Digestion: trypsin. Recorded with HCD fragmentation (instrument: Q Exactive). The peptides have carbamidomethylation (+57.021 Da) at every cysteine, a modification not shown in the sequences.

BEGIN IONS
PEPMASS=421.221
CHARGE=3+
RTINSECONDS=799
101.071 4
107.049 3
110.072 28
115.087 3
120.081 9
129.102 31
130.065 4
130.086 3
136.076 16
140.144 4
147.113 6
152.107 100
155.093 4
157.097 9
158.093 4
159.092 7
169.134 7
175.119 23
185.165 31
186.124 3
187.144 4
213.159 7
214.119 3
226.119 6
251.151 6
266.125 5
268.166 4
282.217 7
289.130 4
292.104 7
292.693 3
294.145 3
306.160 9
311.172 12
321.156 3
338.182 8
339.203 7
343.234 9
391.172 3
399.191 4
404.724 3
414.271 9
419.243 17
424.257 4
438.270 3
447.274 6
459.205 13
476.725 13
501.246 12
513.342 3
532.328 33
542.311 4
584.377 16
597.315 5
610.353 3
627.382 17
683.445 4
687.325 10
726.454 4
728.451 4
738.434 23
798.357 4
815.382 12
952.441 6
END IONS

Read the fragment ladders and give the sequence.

The precursor appears at m/z 421.221 with charge 3+; its neutral mass is 1260.641 Da.

Reading the y ions from the C-terminus, with water plus a proton (19.018) as the start:
y1 175.119: +156.101 = R
y2 338.182: +163.063 = Y
y3 501.246: +163.064 = Y
y4 687.325: +186.079 = W
y5 815.382: +128.057 = Q
y6 952.441: +137.059 = H
The last y ion falls 309.21 short of MH+, which corresponds to unidentified residues

Combined: <309.21>HQWYYR. These steps give only the mass of each gap.

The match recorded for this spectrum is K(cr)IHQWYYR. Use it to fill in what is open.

309.21: K(cr)I, 309.205 by calculation
Calculated mass 1260.640 Da; observed 1260.641 Da.

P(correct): 99%
Peak labels: imm(Q) at 101.071; imm(H) at 110.072; imm(Y) at 136.076; y1-NH3 at 158.093; imm(W) at 159.092; a1 at 169.134; y1 at 175.119; a2 at 282.217; y2-NH3 at 321.156; y2 at 338.182; b3 at 447.274; y6^2 at 476.725; y3 at 501.246; y4 at 687.325; y5-NH3 at 798.357; y5 at 815.382; y6 at 952.441